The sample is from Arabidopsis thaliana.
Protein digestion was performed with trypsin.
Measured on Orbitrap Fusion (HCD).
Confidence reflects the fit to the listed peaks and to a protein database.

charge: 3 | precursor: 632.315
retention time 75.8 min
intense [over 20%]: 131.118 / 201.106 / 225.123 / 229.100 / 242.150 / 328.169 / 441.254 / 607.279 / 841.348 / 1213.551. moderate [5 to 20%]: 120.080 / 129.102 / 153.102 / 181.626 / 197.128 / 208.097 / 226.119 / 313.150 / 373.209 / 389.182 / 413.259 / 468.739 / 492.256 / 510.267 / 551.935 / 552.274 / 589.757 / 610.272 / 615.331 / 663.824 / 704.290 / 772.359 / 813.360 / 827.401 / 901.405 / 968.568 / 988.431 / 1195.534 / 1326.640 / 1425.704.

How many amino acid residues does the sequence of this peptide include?
Peptide length = 16 residues.

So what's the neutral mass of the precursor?
Using (m/z − 1.00728) × 3, the mass is 1893.923 Da.

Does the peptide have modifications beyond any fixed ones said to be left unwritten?
None to report.

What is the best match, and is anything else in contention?
LQPMVLPQSEFDHPEK
Match confidence: 99%

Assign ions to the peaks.
Imm-F at 120.080, y1-H2O at 129.102, PM-CO internal at 201.106, b2-NH3 at 225.123, QP internal at 226.119, PM internal at 229.100, b2 at 242.150, y5²⁺ at 313.150, PMV internal at 328.169, y3 at 373.209, PMVL internal at 441.254, y4-H2O at 492.256, y4 at 510.267, y14³⁺ at 551.935, y14³⁺ isotope at 552.274, y10²⁺ at 607.279, y11²⁺ at 663.824, PQSEFD internal at 704.290, y6 at 772.359, y14²⁺ at 827.401, y7 at 901.405, y8 at 988.431, y10-H2O at 1195.534, y10 at 1213.551, y11 at 1326.640, y12 at 1425.704